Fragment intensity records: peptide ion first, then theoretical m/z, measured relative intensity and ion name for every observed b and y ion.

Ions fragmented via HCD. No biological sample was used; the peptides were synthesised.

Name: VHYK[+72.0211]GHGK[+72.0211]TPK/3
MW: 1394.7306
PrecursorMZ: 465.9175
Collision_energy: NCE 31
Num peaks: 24
147.1128 35 y1
237.1346 60 b2
244.1656 37 y2
301.6790 1 y5^2
345.2133 3 y3
370.2085 5 y6^2
397.7008 14 b6^2
398.7192 7 y7^2
400.1979 13 b3
426.2116 10 b7^2
498.7773 17 y8^2
526.2696 13 b8^2
545.3293 3 y4
576.7935 8 b9^2
580.3090 100 y9^2
600.3140 1 b4
602.3508 34 y5
648.8384 19 y10^2
657.3355 6 b5
739.4097 1 y6
794.3944 2 b6
796.4312 30 y7
996.5472 3 y8
1159.6106 2 y9

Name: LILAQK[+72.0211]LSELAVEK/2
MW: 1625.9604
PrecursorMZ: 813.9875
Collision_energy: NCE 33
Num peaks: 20
147.1128 16 y1
227.1754 100 b2
276.1554 19 y2
340.2595 31 b3
375.2238 16 y3
411.2966 11 b4
446.2609 26 y4
539.3552 3 b5
544.8135 2 y9^2
559.3450 22 y5
608.8428 3 y10^2
688.3876 11 y6
739.4713 7 b6
775.4196 56 y7
888.5037 60 y8
1068.6299 3 b9
1088.6198 54 y9
1216.6783 27 y10
1287.7155 50 y11
1400.7996 26 y12

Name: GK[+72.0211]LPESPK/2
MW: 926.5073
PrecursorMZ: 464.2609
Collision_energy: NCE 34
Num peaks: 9
147.1128 22 y1
244.1656 43 y2
258.1448 89 b2
279.1501 4 y5^2
331.1976 36 y3
371.2289 12 b3
460.2402 6 y4
557.2930 100 y5
670.3770 60 y6

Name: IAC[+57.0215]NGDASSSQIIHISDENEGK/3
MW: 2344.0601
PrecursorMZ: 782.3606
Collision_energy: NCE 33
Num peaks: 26
147.1128 48 y1
185.1284 31 b2
204.1343 39 y2
333.1768 9 y3
345.1591 51 b3
447.2198 14 y4
514.7358 13 y9^2
576.2624 30 y5
691.2893 7 y6
735.3652 13 y13^2
778.3214 76 y7
778.8812 20 y14^2
822.3972 39 y15^2
857.9158 35 y16^2
891.4054 46 y8
915.4292 16 y17^2
943.9399 29 y18^2
1000.9614 36 y19^2
1028.4644 100 y9
1080.9768 8 y20^2
1091.4423 8 b11
1141.5483 49 y10
1254.6324 19 y11
1469.7230 9 y13
1556.7551 11 y14
1643.7871 10 y15

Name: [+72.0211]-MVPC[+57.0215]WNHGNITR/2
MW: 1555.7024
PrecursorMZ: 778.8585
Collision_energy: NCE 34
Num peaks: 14
175.1190 65 y1
204.0689 50 b1
276.1666 22 y2
303.1373 22 b2
349.1906 11 y6^2
389.2507 10 y3
406.2121 8 y7^2
499.2518 18 y8^2
503.2936 9 y4
560.3151 71 y5
697.3740 100 y6
811.4169 77 y7
997.4962 89 y8
1353.6481 9 y11